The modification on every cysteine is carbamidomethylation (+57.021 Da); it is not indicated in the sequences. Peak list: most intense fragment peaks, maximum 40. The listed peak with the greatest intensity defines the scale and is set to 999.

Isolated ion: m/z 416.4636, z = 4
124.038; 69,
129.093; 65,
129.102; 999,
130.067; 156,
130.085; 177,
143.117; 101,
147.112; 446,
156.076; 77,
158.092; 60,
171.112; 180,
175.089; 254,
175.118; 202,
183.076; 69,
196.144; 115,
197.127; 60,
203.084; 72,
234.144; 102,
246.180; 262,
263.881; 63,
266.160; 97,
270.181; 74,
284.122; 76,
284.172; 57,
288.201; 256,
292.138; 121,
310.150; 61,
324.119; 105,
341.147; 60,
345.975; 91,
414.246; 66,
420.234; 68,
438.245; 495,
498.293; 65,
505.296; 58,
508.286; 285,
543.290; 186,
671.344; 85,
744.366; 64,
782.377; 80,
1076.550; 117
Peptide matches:
- MAQGAKPGEGGQLPGHK (0.90)
Modified residues: none
Precursor mass error: -3.3 ppm
Backbone bonds with an ion: 5 of 16
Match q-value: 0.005
Protein's organism: Nitrospira moscoviensis
Measured neutral mass: 1661.825 Da
Residues the ladder does not order: M1-A2, Q3-K6, P7-L13, P14-G15
Peak identities:
124.038; 69 ?,
129.093; 65 ?,
129.102; 999 y1-H2O,
130.067; 156 ?,
130.085; 177 y1-NH3,
143.117; 101 ?,
147.112; 446 y1,
156.076; 77 ?,
158.092; 60 ?,
171.112; 180 ?,
175.089; 254 a2,
175.118; 202 ?,
183.076; 69 ?,
196.144; 115 ?,
197.127; 60 ?,
203.084; 72 b2,
234.144; 102 ?,
246.180; 262 ?,
263.881; 63 ?,
266.160; 97 y2-H2O,
270.181; 74 ?,
284.122; 76 int PGE,
284.172; 57 y2,
288.201; 256 ?,
292.138; 121 int PGH,
310.150; 61 ?,
324.119; 105 ?,
341.147; 60 int PGEG,
345.975; 91 ?,
414.246; 66 ?,
420.234; 68 y4-H2O,
438.245; 495 y4,
498.293; 65 ?,
505.296; 58 ?,
508.286; 285 ?,
543.290; 186 ?,
671.344; 85 ?,
744.366; 64 ?,
782.377; 80 ?,
1076.550; 117 y11

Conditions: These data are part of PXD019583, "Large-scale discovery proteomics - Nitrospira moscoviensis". Sample source (organism): Nitrospira moscoviensis. Deep discovery proteomics of the nitrite-oxidizing bacterium Nitrospira moscoviensis grown on nitrite in a membrane bioreactor, to confirm expression of a genome-scale metabolic model. A soluble/whole-cell protein digest was split into 8 high pH reversed-phase fractions, and a membrane protein fraction was digested with five protease schemes; each was injected in duplicate. Conditions of this sample: run type: fraction series; strain: M-1; genome: NZ_CP011801.1; material: cells; medium: NOB mineral salts medium with nitrite; setting: membrane bioreactor, steady state; extract: soluble protein fraction, high pH reversed-phase fractionated; fraction: high pH fraction 3. Protein cleavage by trypsin. The mass spectrometer used for acquisition was Q Exactive.